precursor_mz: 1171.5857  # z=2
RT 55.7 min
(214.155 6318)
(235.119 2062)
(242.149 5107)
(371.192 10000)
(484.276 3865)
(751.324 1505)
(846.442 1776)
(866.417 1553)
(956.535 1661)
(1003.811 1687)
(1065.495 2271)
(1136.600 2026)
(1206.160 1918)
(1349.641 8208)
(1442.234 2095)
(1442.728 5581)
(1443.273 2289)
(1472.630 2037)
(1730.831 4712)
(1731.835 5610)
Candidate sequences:
#1 [+57.0215]-AIELQPHFPDAYC[+57.0215]NLANALK (possible, 40%)
#2 something else (possible, 60%)
Interpreted peaks: 371.192 [b(3)]; 1349.641 [y(12)]; 214.155 [a(2)]; 1731.835 [y(15) isotope]; 242.149 [b(2)]; 1730.831 [y(15)]; 484.276 [b(4)]; 235.119 [int(PH)]; 846.442 [b(7)]

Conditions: The sample material stems from Homo sapiens. Experimental condition: strain: HEK293T; material: cells; treatment: paclitaxel (mitotic arrest); time: mitosis; medium: DMEM with 10% fetal bovine serum; extract: anti-FLAG immunoprecipitation, in-gel digest. The proteins had been digested by trypsin. Acquisition: HCD on Q Exactive HF.